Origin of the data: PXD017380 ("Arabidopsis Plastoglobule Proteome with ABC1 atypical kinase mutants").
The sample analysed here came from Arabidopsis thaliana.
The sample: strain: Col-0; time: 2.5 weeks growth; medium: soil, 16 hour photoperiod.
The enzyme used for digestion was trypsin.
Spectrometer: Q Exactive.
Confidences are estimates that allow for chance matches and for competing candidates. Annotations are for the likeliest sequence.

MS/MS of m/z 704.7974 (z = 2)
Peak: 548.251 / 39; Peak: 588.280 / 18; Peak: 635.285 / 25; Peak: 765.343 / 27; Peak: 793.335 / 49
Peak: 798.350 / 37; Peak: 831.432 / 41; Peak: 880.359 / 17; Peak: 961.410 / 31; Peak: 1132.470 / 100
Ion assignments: 548.251 (y5) | 635.285 (y6 +S) | 798.350 (y7 +Y) | 961.410 (y8 +Y) | 1132.470 (y10 +GN)
Putative IDs:
#1 FEGNYYSHASSF, 90%
Chemical formula: C65H81N15O21; Monoisotopic mass: 1407.5731 Da; Precursor mass error: +5.0 ppm; Explained intensity: 60%; Bonds covered: 5 of 11; Neutral mass: 1407.580 Da; Residues the ladder does not order: F1-E2, G3-N4, H8-F12